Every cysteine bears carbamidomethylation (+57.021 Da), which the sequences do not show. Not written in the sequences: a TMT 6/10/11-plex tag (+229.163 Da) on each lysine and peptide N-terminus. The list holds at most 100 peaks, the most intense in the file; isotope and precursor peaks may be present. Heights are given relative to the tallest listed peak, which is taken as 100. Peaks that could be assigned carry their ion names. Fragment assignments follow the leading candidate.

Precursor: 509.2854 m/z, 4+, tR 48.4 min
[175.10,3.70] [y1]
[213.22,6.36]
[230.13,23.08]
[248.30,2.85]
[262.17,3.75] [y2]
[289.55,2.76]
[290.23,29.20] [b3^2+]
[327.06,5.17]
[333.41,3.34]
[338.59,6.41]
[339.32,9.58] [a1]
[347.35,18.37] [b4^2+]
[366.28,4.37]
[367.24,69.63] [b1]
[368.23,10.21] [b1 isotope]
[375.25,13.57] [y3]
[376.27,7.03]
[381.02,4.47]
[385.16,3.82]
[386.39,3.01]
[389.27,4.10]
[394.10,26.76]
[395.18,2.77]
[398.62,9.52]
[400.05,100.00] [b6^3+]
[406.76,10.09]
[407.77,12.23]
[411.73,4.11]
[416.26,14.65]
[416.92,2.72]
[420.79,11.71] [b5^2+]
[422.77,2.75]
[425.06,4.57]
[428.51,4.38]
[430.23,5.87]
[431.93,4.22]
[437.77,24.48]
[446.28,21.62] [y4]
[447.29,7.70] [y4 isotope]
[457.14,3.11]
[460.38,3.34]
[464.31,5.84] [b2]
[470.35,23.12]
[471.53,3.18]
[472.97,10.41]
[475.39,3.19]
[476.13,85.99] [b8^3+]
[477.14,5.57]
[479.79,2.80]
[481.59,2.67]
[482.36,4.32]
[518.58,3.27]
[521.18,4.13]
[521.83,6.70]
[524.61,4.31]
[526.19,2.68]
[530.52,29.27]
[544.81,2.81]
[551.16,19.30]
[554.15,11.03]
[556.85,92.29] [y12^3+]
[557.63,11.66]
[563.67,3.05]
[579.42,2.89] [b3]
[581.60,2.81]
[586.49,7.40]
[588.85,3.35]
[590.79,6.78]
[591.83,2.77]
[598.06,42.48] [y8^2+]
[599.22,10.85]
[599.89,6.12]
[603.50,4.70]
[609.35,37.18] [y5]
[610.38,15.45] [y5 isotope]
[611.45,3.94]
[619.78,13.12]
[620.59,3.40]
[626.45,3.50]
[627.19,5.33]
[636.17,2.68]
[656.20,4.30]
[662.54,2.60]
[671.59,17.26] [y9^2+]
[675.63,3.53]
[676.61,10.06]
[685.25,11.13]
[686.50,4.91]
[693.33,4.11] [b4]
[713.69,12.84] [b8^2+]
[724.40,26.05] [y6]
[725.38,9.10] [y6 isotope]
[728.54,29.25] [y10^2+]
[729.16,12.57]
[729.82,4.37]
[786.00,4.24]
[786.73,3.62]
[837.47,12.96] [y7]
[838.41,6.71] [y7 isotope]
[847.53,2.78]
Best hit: HPDNFKLDYALSR [0.99]
Formula: C87[13C]8H146N22[15N]2O25
Monoisotopic mass: 2033.1100 Da
Error: +1.2 ppm
Cleavages seen: 12 of 12
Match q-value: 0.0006
Source protein: ferredoxin--NADP(+) reductase (PECAL_5P09640, A0A8J2ST07)
Taxon: Pelagomonas calceolata
Measured neutral mass: 2033.112 Da

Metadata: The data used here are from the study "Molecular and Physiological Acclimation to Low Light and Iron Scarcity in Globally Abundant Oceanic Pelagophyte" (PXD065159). Taxon: Pelagomonas calceolata. The study examines how the marine pelagophyte Pelagomonas calceolata acclimates to combined iron and light limitation. Cultures grown at high or low light and iron replete, deplete, or iron-resupplied were sampled at day and night for TMT-labelled proteomics, pooled into five TMT 10-plex sets with internal reference channels and fractionated by high-pH chromatography. Experimental condition: strain: CCMP1756; material: cells; medium: Aquil synthetic seawater; mixed conditions: iron replete, deplete and resupply at high and low light, day and night, plus pooled reference; fraction: 4. Digestion was done with trypsin. Mass spectrometer LTQ Orbitrap Velos, fragmentation CID. MS2 resolution: low (0.5 m/z tolerance).